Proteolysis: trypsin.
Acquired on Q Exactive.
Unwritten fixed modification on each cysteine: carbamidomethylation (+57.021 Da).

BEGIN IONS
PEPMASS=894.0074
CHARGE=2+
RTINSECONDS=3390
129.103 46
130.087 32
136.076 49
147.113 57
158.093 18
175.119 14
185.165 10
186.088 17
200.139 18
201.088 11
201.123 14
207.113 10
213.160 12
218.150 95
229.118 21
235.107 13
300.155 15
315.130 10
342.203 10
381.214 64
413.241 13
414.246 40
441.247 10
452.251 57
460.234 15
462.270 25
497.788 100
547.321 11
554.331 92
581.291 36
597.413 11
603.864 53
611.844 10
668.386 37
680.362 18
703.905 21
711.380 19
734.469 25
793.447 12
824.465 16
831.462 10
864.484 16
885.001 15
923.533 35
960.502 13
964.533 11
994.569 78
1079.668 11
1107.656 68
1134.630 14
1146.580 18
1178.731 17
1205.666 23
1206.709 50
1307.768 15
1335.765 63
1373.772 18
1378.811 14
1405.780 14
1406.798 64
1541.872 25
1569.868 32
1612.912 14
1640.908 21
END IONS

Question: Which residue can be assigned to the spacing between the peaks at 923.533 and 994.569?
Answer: The separation is 71.036, consistent with alanine (A) at residue mass 71.037.

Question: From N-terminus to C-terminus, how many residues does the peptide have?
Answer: 17 amino acid residues.

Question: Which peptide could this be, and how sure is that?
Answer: LSGRPAELVALVEAYAK (confidence 99%)

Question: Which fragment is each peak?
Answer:
147.113  y1
218.150  y2
381.214  y3
452.251  y4
581.291  y5
680.362  y6
793.447  y7
864.484  y8
1373.772  y13
201.123  b2
414.246  b4
711.380  b7
824.465  b8
923.533  b9
462.270  b9^2
994.569  b10
497.788  b10^2
1107.656  b11
554.331  b11^2
603.864  b12^2
1335.765  b13
668.386  b13^2
1406.798  b14
703.905  b14^2
1569.868  b15
1640.908  b16
129.103  y1-H2O
130.087  y1-NH3
200.139  y2-H2O
1307.768  a13
1378.811  a14
1541.872  a15
1612.912  a16
885.001  p-H2O^2
185.165  int(LV-CO)
201.088  int(AE)
207.113  int(AY-CO)
213.160  int(LV)
229.118  int(VE)
235.107  int(AY)
300.155  int(VEA)
342.203  int(ELV)
413.241  int(AELV)
136.076  immonium Y